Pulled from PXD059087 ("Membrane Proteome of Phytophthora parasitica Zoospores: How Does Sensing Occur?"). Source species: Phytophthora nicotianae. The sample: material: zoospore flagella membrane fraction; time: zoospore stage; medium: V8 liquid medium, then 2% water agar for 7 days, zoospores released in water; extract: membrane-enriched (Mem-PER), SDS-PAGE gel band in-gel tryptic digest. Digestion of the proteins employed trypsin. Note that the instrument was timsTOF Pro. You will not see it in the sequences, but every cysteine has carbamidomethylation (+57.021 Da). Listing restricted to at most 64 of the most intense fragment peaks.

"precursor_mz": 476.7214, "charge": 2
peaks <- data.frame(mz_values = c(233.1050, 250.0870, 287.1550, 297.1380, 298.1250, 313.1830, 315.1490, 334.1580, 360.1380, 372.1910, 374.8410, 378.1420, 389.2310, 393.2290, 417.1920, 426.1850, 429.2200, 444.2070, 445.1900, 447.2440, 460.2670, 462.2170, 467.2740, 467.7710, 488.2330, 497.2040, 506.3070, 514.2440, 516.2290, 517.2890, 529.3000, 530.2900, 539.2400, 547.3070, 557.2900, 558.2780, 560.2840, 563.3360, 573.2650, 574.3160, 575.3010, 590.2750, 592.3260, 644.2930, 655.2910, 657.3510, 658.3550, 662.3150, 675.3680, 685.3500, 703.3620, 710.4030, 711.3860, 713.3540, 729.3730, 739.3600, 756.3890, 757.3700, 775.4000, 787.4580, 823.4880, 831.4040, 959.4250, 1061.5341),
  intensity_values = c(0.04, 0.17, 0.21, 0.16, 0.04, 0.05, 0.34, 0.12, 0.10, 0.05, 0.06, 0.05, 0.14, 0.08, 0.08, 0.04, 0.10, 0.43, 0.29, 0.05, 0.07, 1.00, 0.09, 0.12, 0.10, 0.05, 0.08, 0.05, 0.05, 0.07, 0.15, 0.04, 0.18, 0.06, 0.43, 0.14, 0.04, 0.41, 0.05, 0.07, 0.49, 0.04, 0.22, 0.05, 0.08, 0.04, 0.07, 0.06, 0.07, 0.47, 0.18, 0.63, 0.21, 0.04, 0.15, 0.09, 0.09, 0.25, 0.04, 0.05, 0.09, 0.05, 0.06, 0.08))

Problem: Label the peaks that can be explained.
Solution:
y2+: 250.09
b2+: 315.15
b3+: 462.22
b4+: 575.30
b5+: 703.36
y3-H2O+: 360.14
b2-H2O+: 297.14
b3-H2O+: 444.21
b3-NH3+: 445.19
b4-H2O+: 557.29
b4-NH3+: 558.28
b5-H2O+: 685.35
b6-H2O+: 756.39
b6-NH3+: 757.37
a2+: 287.16
a4+: 547.31
a5+: 675.37
WF internal: 334.16
WFI internal: 447.24

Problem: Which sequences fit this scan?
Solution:
1. QWFIQAC	0.90

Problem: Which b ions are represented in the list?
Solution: b2, b3, b4 and b5.

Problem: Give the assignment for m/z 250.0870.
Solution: Assignment for m/z 250.0870: y2+, i.e. the last 2 residues (AC), charge 1+.

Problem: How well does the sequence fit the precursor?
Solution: Calculated m/z: 476.7209; error: +1.0 ppm.

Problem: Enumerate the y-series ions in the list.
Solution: y2.